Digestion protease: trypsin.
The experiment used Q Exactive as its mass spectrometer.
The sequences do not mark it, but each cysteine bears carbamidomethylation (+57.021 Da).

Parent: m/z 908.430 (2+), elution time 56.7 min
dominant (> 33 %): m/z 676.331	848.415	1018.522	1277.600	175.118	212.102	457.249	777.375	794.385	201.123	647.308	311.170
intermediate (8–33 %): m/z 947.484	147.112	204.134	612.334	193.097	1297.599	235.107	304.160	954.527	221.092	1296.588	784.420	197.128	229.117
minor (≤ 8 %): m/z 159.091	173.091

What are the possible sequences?
1. GYTDFDVAVATPDLM[+15.9949]GK | very strong

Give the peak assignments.
y1+ = 147.11, y2+ = 204.13, y6+ = 676.33, y7+ = 777.38, y8+ = 848.42, y9+ = 947.48, y10+ = 1018.52, b2+ = 221.09, y6-CH4SO+ = 612.33, y8-CH4SO+ = 784.42, y10-CH4SO+ = 954.53, a2+ = 193.10, int(AT) = 173.09, int(DL-CO) = 201.12, int(DL) = 229.12

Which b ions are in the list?
b2.